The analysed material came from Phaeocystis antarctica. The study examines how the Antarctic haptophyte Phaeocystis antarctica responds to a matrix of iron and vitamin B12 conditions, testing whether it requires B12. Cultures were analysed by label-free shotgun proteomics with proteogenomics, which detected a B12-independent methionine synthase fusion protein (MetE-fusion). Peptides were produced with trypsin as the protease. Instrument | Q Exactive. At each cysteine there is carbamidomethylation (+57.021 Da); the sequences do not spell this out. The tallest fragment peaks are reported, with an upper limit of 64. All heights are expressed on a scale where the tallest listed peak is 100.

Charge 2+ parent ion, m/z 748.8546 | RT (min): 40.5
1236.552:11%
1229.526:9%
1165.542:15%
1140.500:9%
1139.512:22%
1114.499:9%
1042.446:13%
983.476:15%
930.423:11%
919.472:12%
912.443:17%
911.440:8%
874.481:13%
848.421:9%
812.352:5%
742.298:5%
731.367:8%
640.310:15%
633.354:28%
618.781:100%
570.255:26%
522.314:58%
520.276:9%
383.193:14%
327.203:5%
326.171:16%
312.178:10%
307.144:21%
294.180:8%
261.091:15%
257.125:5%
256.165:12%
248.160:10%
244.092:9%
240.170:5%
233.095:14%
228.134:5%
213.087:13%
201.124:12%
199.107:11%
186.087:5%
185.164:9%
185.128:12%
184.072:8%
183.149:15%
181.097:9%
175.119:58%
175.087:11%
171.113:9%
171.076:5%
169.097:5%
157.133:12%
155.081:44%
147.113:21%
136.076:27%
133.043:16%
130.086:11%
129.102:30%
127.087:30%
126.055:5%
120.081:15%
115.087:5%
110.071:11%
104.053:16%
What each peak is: 175.12 (y1 +R) | 312.18 (y2 +H) | 522.31 (y4 +PI) | 912.44 (y7 +QM(ox)D) | 983.48 (y8 +A) | 1114.50 (y9 +M) | 1229.53 (y10 +D) | 155.08 (b2 +GP) | 383.19 (b4 +ID) | 919.47 (y8-CH4SO) | 1165.54 (y10-CH4SO) | 127.09 (a2) | 240.17 (a3) | 326.17 (internal PID) | 104.05 (Imm-M) | 110.07 (Imm-H)
Candidate peptides:
- GPIDMAQM(ox)DPIHR - 0.99
Error: +2.3 ppm | Intensity explained: 34% | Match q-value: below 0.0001 | From protein: ATP synthase subunit beta (PANT1444_LOCUS20575, A0A7S0I4T9) | Position in protein: 124-136 | Species: Phaeocystis antarctica | Order not shown by the fragments: G1-P2, Q7-D9, P10-I11